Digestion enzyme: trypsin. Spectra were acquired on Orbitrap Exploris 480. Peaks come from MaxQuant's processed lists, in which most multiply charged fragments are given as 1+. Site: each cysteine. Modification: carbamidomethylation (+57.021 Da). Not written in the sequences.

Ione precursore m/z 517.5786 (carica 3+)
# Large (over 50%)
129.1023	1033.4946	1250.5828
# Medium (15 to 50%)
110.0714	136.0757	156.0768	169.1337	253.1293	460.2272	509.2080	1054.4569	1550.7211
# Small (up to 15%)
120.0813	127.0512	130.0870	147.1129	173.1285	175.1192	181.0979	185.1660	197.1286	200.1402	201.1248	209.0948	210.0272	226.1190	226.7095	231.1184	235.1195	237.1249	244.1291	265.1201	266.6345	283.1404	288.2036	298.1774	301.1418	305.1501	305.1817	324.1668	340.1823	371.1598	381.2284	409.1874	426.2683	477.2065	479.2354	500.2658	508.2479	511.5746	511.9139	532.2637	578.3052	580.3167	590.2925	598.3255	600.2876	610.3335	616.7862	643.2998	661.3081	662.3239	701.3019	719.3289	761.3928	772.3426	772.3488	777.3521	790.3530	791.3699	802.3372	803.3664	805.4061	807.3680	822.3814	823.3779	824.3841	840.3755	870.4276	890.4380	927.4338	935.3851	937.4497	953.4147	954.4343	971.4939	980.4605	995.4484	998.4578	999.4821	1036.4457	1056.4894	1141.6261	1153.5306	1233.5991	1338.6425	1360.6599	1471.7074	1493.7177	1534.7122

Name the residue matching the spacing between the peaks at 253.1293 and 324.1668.
Gap of 71.0375 observed, consistent with residue mass 71.0371 for alanine (A).

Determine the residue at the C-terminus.
H, histidine.

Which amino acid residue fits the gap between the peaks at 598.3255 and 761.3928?
The peaks are 163.0673 apart, matching tyrosine (Y) with residue mass 163.0633.

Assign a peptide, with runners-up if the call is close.
1. GDKPVTYEEAHAPH, 99%

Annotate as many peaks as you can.
110.0714 (imm. H); 136.0757 (imm. Y); 156.0768 (y1); 231.1184 (y4^2+); 235.1195 (y2-H2O); 253.1293 (y2); 266.6345 (y5^2+); 283.1404 (b3-H2O); 298.1774 (internal PVT); 324.1668 (y3); 409.1874 (internal EAHA); 477.2065 (y8^2+); 511.5746 (precursor-H2O^3+); 511.9139 (precursor-NH3^3+); 532.2637 (y5); 580.3167 (b6-H2O); 598.3255 (b6); 616.7862 (y11-H2O^2+); 643.2998 (y6-H2O); 661.3081 (y6); 719.3289 (internal PVTYEE); 761.3928 (b7); 772.3426 (y7-H2O); 790.3530 (y7); 890.4380 (b8); 935.3851 (y8-H2O); 953.4147 (y8); 1036.4457 (y9-H2O); 1054.4569 (y9); 1153.5306 (y10); 1250.5828 (y11); 1360.6599 (y12-H2O); 1493.7177 (y13); 1550.7211 (precursor)

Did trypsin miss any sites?
It has none.